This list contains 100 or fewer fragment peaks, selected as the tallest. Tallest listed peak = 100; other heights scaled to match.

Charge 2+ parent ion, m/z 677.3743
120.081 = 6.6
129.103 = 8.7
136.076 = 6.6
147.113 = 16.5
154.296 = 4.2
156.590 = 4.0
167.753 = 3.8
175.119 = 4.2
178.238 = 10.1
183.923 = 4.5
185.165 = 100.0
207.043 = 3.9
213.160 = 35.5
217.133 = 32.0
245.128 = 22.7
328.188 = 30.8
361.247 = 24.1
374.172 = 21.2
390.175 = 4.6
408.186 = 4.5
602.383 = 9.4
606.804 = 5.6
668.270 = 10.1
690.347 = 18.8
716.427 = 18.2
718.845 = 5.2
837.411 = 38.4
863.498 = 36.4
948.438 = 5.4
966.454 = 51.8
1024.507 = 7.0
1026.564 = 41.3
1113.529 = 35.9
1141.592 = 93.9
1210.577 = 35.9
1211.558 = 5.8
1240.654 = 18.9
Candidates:
1. IVDYFNQITLK - 0.99
Chemical formula: C64H100N14O18; Precursor mass error: +0.0 ppm; Bonds covered: 8 of 10; From protein: Uncharacterized protein LOC113505076 (LOC113505076, A0A7E5WT99); Observed mass: 1352.734 Da
Matched peaks: y1 147.113; y3 361.247; y5 602.383; y6 716.427; y7 863.498; y8 1026.564; y9 1141.592; y10 1240.654; b2 213.160; b3 328.188; y1-H2O 129.103; a2 185.165; imm. F 120.081; imm. Y 136.076

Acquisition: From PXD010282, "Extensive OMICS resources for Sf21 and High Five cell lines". Organisms in this study: Spodoptera frugiperda and Trichoplusia ni. Sample conditions: strain: High Five; material: cells; extract: tryptic peptides, high pH reversed-phase prefractionated; method: MaxQuant Andromeda peak list, HCD FTMS. Peptides were produced with trypsin as the protease. Fragment m/z values are singly charged equivalents where a charge could be assigned, and as recorded otherwise.